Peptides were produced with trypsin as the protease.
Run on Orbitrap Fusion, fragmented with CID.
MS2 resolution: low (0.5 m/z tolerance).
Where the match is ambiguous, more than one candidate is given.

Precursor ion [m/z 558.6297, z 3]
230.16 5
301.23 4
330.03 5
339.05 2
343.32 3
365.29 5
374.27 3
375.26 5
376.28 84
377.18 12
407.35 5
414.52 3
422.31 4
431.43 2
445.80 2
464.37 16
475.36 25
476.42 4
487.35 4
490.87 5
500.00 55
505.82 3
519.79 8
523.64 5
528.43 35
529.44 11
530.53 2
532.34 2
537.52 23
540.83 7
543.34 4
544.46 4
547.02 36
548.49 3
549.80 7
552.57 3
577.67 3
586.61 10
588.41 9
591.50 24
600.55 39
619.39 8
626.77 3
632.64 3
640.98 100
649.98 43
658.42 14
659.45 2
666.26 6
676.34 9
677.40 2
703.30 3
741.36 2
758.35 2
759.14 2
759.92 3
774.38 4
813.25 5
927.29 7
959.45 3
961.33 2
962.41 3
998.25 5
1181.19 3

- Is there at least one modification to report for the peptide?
  Yes, a TMT 6/10/11-plex tag on the N-terminus, carbamidomethylation on C1 and a TMT 6/10/11-plex tag on K11.

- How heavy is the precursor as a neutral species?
  First m/z − 1.00728, then × 3: 1672.867 Da.

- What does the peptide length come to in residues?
  11 residues.

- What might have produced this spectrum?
  (tmt)-C(cam)EFFNAGGSVK(tmt)
Confidence: 99%
Alternatives: n/a

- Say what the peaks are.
  y1: 376.28
y2: 475.36
y4: 619.39
y5: 676.34
y6 2+: 374.27
y7 2+: 431.43
b3: 666.26
b5 2+: 464.37
b6 2+: 500.00
b7 2+: 528.43
b9 2+: 600.55
b10 2+: 649.98
y5-H2O: 658.42
b9-H2O 2+: 591.50
b10-H2O 2+: 640.98
y1 isotope: 377.18
y2 isotope: 476.42
y5-H2O isotope: 659.45
y5 isotope: 677.40

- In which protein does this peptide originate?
  Cystathionine beta-synthase (CBS, P35520), residues 109 to 119.

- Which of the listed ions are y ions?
  y1, y2, y4, y5, y6 and y7.

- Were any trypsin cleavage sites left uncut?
  Zero missed sites.

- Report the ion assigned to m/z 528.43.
  The signal at m/z 528.43 is annotated b7 2+: the first 7 residues (CEFFNAG), charge 2+.